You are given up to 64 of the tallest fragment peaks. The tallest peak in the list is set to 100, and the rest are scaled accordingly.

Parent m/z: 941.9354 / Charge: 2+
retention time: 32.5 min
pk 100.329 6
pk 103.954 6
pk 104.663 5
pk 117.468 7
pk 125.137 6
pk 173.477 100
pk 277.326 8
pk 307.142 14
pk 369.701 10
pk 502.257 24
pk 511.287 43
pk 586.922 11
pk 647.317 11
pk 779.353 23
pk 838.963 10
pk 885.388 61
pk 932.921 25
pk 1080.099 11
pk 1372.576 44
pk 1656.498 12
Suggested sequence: IPDGKPENSFAFSGEC[Carbamidomethyl]K
Certainty: very likely
Mods: carbamidomethylation on C16 | Molecular formula: C82H123N21O28S | Calculated monoisotopic mass: 1881.8567 Da | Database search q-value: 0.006 | Precursor neutral mass: 1881.856 Da
Interpreted peaks:
307.142 y2
1372.576 y12
779.353 y14++
885.388 y16++
511.287 b5
932.921 prec-H2O++

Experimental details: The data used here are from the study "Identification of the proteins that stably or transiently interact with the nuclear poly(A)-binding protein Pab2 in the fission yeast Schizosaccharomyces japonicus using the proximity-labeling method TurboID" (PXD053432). Species of origin: Schizosaccharomyces japonicus. Conditions of this sample: material: vegetative cells; genotype: Pab2-TurboID fusion; treatment: bait: Pab2-TurboID proximity labeling; extract: streptavidin enrichment of biotinylated proteins. Digested with trypsin. The spectra come from Orbitrap Fusion, and fragmentation was by HCD.